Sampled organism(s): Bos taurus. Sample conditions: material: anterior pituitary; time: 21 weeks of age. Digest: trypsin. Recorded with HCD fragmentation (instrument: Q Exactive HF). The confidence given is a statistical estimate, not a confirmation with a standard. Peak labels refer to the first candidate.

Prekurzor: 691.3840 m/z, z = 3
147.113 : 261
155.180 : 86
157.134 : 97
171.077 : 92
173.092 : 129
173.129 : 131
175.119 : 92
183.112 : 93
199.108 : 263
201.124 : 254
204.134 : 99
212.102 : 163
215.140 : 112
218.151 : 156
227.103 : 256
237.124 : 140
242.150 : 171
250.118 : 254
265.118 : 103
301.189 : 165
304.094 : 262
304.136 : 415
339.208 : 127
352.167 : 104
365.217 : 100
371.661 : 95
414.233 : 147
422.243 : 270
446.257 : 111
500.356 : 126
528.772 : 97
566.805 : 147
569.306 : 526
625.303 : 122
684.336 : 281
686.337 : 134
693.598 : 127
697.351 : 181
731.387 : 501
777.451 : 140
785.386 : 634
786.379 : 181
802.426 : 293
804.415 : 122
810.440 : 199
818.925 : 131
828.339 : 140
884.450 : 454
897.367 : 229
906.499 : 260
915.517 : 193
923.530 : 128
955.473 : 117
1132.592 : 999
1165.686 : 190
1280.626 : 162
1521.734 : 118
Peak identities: y9 (1132.592), y7 (906.499), b8-NH3 (810.440), b4 (414.233), y9 2+ (566.805), y6 (777.451), b2 (173.092), b9-NH3 (923.530), y4 (500.356), y1 (175.119)
Call: ATLQALQTLPEENYLVLR (90%)
PTMs: none | Elemental formula: C93H154N24O29 | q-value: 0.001 | Measured neutral mass: 2071.130 Da | Order taken from the database: A1-T2, L3-Q4, A5-L9, P10-E11, N13-Y14, L15-L17